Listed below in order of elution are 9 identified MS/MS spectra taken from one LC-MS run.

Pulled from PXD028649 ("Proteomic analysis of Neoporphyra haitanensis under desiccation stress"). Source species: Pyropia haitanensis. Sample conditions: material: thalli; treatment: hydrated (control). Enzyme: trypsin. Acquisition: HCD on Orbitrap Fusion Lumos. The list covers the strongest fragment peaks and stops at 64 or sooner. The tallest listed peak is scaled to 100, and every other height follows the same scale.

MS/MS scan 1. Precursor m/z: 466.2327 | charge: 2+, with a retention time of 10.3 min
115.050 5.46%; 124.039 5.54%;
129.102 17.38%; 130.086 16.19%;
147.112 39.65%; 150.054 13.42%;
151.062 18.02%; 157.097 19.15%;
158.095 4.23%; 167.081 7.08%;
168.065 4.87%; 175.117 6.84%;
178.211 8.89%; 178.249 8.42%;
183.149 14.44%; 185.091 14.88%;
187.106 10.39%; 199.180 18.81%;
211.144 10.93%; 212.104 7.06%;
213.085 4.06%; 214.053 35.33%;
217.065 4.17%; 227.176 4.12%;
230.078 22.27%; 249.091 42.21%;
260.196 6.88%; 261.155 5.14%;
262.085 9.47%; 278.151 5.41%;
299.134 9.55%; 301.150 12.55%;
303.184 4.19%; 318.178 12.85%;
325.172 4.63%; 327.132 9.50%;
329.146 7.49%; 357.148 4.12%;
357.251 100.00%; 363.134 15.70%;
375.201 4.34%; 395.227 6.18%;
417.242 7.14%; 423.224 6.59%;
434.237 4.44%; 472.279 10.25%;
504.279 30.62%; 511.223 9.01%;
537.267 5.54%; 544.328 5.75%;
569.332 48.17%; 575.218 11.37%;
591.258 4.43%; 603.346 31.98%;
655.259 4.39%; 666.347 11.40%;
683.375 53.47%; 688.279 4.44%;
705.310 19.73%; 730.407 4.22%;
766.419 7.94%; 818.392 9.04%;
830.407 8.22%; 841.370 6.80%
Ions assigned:
m/z 147.11: y1 +K
m/z 260.20: y2 +I
m/z 357.25: y3 +P
m/z 472.28: y4 +D
m/z 569.33: y5 +P
m/z 683.38: y6 +N
m/z 830.41: y7 +M[Oxidation]
m/z 249.09: b2 +TM[Oxidation]
m/z 363.13: b3 +N
m/z 575.22: b5 +PD
m/z 129.10: y1-H2O
m/z 130.09: y1-NH3
m/z 666.35: y6-NH3
m/z 185.09: b2-CH4SO
m/z 299.13: b3-CH4SO
m/z 183.15: internal-PI-CO
m/z 211.14: internal-PI
m/z 212.10: internal-NP
m/z 262.09: internal-M[Oxidation]N
m/z 327.13: internal-NPD
m/z 423.22: internal-PDPI
Rank 1: TM[Oxidation]NPDPIK
Confidence in the match: secure, 99%
Molecular formula: C39H66N10O14S
Calculated monoisotopic mass: 930.4481 Da
Mass error: +3.0 ppm
Observed mass: 930.451 Da

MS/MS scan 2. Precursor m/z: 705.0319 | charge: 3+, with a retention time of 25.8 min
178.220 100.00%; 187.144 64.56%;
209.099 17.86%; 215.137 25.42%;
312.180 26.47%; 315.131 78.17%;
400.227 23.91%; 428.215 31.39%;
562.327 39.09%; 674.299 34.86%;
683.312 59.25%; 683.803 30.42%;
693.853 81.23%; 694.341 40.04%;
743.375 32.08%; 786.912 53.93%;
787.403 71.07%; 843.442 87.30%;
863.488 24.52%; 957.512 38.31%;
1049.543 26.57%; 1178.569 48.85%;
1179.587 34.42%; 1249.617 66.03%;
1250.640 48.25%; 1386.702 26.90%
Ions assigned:
m/z 312.18: y2 +HR
m/z 562.33: y4 +HL
m/z 863.49: y7 +STI
m/z 1049.54: y9 +GE
m/z 1178.57: y10 +E
m/z 1249.62: y11 +A
m/z 1386.70: y12 +H
m/z 693.85: y12++
m/z 743.38: y13++ +V
m/z 786.91: y14++ +S
m/z 843.44: y15++ +I
m/z 957.51: y17++ +DI
m/z 315.13: b4
m/z 428.22: b5 +I
Rank 1: AGADIISVHAEGESTIHLHR
Confidence in the match: secure, 99%
Molecular formula: C90H145N29O30
Calculated monoisotopic mass: 2112.0712 Da
Mass error: +1.3 ppm
Observed mass: 2112.074 Da

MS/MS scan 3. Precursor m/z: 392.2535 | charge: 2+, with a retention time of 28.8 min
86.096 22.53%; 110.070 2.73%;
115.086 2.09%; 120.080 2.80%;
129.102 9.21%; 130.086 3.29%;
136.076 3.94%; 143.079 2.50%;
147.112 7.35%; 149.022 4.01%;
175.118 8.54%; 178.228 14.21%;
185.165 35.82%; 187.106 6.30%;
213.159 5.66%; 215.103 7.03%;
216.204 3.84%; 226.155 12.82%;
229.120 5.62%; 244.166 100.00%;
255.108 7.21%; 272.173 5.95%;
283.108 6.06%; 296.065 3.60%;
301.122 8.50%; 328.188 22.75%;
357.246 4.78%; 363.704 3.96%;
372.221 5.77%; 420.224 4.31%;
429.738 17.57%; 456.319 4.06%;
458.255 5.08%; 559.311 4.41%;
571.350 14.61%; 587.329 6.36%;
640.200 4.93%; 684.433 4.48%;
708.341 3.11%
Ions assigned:
m/z 147.11: y1 +K
m/z 244.17: y2 +P
m/z 357.25: y3 +I
m/z 456.32: y4 +V
m/z 571.35: y5 +D
m/z 684.43: y6 +L
m/z 213.16: b2 +VL
m/z 328.19: b3 +D
m/z 129.10: y1-H2O
m/z 130.09: y1-NH3
m/z 226.16: y2-H2O
m/z 185.17: a2
m/z 187.11: internal-DV-CO
m/z 215.10: internal-DV
m/z 229.12: internal-LD
m/z 86.10: imm L/I
Rank 1: VLDVIPK
Confidence in the match: secure, 99%
Molecular formula: C37H66N8O10
Calculated monoisotopic mass: 782.4902 Da
Mass error: +2.9 ppm
Observed mass: 782.492 Da

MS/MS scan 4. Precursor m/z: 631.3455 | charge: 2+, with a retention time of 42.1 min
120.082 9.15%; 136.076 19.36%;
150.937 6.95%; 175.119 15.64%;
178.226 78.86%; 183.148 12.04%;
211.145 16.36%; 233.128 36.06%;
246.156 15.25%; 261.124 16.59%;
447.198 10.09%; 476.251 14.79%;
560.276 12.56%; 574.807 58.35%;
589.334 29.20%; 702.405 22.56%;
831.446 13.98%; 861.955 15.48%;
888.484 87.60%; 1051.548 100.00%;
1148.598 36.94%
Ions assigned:
m/z 175.12: y1 +R
m/z 246.16: y2 +A
m/z 476.25: y4 +TE
m/z 589.33: y5 +L
m/z 702.41: y6 +L
m/z 831.45: y7 +E
m/z 888.48: y8 +G
m/z 1051.55: y9 +Y
m/z 1148.60: y10 +P
m/z 574.81: y10++
m/z 211.15: b2 +IP
m/z 560.28: b5 +YGE
m/z 183.15: a2
m/z 233.13: internal-PY-CO
m/z 261.12: internal-PY
m/z 136.08: imm Y
Rank 1: IPYGELLTEAR
Confidence in the match: secure, 99%
Molecular formula: C57H92N14O18
Calculated monoisotopic mass: 1260.6714 Da
Mass error: +4.0 ppm
Observed mass: 1260.676 Da

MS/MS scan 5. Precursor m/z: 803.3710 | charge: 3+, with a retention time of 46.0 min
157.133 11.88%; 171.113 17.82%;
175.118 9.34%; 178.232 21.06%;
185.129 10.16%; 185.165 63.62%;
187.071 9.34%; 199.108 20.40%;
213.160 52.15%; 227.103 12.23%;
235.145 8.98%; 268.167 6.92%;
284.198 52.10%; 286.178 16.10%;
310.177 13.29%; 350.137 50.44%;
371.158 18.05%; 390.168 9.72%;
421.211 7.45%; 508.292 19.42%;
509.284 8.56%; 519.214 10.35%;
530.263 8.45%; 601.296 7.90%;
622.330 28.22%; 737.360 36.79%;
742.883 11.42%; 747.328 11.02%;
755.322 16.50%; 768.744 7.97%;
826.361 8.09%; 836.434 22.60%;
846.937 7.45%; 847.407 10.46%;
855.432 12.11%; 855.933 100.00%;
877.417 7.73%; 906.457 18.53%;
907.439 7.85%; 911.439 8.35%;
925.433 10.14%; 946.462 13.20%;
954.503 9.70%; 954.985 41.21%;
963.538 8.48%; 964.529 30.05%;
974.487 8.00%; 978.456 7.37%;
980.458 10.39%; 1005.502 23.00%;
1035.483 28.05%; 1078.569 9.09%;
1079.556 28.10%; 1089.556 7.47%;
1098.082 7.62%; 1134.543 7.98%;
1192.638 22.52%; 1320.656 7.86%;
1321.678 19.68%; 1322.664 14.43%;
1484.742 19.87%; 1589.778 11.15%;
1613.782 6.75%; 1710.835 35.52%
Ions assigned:
m/z 310.18: y2 +KY
m/z 530.26: y4 +GY
m/z 601.30: y5 +A
m/z 877.42: y7 +FE
m/z 978.46: y8 +T
m/z 1035.48: y9 +G
m/z 1134.54: y10 +V
m/z 1589.78: y15
m/z 980.46: y19++
m/z 187.07: b2 +GE
m/z 350.14: b3 +Y
Rank 1: GEYVPGSEPTADAVGTFEAGYKY
Confidence in the match: probable, 90%
Molecular formula: C109H154N24O38
Calculated monoisotopic mass: 2407.0856 Da
Mass error: +2.3 ppm
Observed mass: 2407.091 Da
Probably co-isolated: LVALTPTPEYELDKVNNGLYR, charge 3, m/z 802.43; its peaks: y1 175.12, b2 213.16, b3 284.20, y4 508.29, y5 622.33, y8 963.54, y9 1078.57

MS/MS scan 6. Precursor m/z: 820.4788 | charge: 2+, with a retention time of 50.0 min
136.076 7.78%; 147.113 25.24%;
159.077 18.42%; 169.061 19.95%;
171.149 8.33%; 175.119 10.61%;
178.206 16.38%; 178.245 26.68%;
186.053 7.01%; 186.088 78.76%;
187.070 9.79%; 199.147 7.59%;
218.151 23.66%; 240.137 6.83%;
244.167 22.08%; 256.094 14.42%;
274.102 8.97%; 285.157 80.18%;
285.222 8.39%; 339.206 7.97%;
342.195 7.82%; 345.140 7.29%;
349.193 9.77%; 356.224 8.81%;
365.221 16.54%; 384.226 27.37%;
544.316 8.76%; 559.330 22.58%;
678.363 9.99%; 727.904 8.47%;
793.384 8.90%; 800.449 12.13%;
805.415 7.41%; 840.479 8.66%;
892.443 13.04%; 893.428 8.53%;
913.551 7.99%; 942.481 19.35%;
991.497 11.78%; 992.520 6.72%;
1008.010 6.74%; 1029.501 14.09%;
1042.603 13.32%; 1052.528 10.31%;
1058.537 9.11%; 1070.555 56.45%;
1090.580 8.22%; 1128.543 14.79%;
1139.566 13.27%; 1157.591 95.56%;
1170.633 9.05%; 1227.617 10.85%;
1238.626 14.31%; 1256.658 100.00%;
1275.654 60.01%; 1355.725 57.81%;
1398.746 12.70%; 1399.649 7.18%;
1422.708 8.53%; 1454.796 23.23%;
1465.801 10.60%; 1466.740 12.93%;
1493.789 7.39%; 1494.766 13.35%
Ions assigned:
m/z 147.11: y1 +K
m/z 218.15: y2 +A
m/z 349.19: y3 +M
m/z 559.33: y5 +PI
m/z 913.55: y8 +IIQ
m/z 1042.60: y9 +E
m/z 1170.63: y10 +Q
m/z 1398.75: y12 +DL
m/z 840.48: b7
m/z 339.21: b3-H2O
Rank 1: LKDLQEIIQPIMAK
Confidence in the match: probable, 90%
Molecular formula: C74H130N18O21S
Calculated monoisotopic mass: 1638.9379 Da
Mass error: +3.2 ppm
Observed mass: 1638.943 Da

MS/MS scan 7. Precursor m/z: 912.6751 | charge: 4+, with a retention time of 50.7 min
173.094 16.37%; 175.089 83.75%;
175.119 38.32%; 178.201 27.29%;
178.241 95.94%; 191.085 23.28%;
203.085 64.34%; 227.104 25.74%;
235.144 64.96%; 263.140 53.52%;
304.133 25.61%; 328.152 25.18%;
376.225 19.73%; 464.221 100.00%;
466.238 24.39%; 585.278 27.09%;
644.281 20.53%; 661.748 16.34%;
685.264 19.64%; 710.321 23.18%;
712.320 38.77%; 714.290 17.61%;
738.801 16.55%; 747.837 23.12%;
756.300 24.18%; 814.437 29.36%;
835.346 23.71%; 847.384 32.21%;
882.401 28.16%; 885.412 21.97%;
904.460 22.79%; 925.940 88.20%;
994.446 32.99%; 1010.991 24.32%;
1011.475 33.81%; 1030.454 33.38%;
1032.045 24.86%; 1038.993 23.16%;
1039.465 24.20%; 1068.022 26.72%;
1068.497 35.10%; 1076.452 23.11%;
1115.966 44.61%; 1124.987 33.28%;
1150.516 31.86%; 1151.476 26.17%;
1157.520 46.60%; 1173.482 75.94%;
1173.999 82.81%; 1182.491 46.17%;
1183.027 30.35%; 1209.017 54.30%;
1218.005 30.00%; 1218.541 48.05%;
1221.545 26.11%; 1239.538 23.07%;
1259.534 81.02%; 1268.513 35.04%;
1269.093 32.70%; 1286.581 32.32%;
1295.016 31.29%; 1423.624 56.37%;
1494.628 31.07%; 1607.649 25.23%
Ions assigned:
m/z 175.12: y1 +R
m/z 710.32: y6
m/z 847.38: y7 +H
m/z 994.45: y8 +F
m/z 1157.52: y9 +Y
m/z 1423.62: y11 +HE
m/z 712.32: y11++
m/z 1494.63: y12 +A
m/z 747.84: y12++
m/z 882.40: y15++ +GVI
m/z 925.94: y16++ +S
m/z 1010.99: y18++ +GI
m/z 1068.02: y19++ +N
m/z 263.14: b2 +YV
m/z 376.23: b3 +L
m/z 235.14: a2
m/z 328.15: internal-PET
Rank 1: YVLASPETATDSDYNGISGVIAHEYFHNYSGNR
Confidence in the match: probable, 90%
Molecular formula: C161H231N43O55
Calculated monoisotopic mass: 3646.6601 Da
Mass error: +3.1 ppm
Observed mass: 3646.671 Da

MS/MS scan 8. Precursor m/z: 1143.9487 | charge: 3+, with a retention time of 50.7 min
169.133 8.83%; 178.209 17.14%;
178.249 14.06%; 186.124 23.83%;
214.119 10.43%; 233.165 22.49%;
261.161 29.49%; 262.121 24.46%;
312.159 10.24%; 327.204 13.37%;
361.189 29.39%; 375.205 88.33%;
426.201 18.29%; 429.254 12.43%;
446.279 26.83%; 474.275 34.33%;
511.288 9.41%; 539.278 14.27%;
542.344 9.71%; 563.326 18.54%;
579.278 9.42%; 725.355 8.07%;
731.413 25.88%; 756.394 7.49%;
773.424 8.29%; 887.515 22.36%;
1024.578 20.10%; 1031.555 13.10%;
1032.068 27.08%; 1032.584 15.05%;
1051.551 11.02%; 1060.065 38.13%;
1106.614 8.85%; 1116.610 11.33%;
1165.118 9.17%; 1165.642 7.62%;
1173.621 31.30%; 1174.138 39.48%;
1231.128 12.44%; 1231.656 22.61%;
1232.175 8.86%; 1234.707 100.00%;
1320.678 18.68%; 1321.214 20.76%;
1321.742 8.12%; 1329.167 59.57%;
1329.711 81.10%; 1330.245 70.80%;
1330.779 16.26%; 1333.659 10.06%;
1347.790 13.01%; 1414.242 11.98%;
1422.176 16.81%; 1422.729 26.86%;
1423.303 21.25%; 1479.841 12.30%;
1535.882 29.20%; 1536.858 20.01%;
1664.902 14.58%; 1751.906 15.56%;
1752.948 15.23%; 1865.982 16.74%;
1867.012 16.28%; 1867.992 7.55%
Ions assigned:
m/z 563.33: y5
m/z 731.41: y7 +PA
m/z 887.52: y8 +R
m/z 1024.58: y9 +H
m/z 1234.71: y11 +PI
m/z 1347.79: y12 +L
m/z 1535.88: y14 +ST
m/z 1664.90: y15 +E
m/z 1865.98: y17 +NS
m/z 1031.56: y19++ +PV
m/z 1060.07: y20++ +G
m/z 1116.61: y21++ +L
m/z 1173.62: y22++ +N
m/z 1231.13: y23++ +D
m/z 261.16: b2 +IF
m/z 375.21: b3 +N
m/z 474.28: b4 +V
m/z 773.42: b7 +LGE
m/z 1330.78: y12-NH3
m/z 1051.55: y20-NH3++
m/z 1165.12: y22-NH3++
m/z 1320.68: y25-NH3++
m/z 756.39: b7-NH3
m/z 233.17: a2
m/z 446.28: a4
m/z 186.12: internal-NV-CO
m/z 214.12: internal-NV
m/z 262.12: internal-FN
m/z 312.16: internal-PVD
m/z 327.20: internal-NVL
m/z 361.19: internal-FNV
m/z 426.20: internal-PVDN
Rank 1: IFNVLGEPVDNLGPVNSESTLPIHRPAPAFTK
Confidence in the match: secure, 99%
Molecular formula: C156H245N41O46
Calculated monoisotopic mass: 3428.8092 Da
Mass error: +4.4 ppm
Observed mass: 3428.824 Da

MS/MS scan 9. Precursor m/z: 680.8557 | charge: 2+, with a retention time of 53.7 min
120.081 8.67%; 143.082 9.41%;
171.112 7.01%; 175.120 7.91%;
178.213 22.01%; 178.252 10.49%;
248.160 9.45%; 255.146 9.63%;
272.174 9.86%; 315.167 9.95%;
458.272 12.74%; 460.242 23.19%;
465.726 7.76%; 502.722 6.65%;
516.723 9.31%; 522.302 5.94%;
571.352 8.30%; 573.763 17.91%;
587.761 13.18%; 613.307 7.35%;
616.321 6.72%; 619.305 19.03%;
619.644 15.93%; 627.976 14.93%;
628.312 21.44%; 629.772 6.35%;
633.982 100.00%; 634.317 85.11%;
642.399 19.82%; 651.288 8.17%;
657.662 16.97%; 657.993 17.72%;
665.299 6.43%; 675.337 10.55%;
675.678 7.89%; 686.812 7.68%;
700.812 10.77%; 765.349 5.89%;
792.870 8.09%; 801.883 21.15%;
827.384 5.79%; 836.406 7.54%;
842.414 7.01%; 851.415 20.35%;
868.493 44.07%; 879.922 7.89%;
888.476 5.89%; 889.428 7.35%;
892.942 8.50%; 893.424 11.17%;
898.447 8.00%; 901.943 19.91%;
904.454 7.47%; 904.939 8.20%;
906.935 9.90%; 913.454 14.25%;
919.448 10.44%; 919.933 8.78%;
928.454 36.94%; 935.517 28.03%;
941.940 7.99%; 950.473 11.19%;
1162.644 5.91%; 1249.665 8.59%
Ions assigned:
m/z 248.16: y2 +TK
m/z 460.24: y4 +PD
m/z 888.48: y8
m/z 1249.67: y11 +ITF
m/z 616.32: y11-H2O++
m/z 120.08: imm F
Rank 1: [Gln->pyro-Glu]-QITFSEVIPDTK
Confidence in the match: probable, 90%
Molecular formula: C62H97N13O21
Calculated monoisotopic mass: 1359.6922 Da
Mass error: +3.4 ppm
Observed mass: 1359.697 Da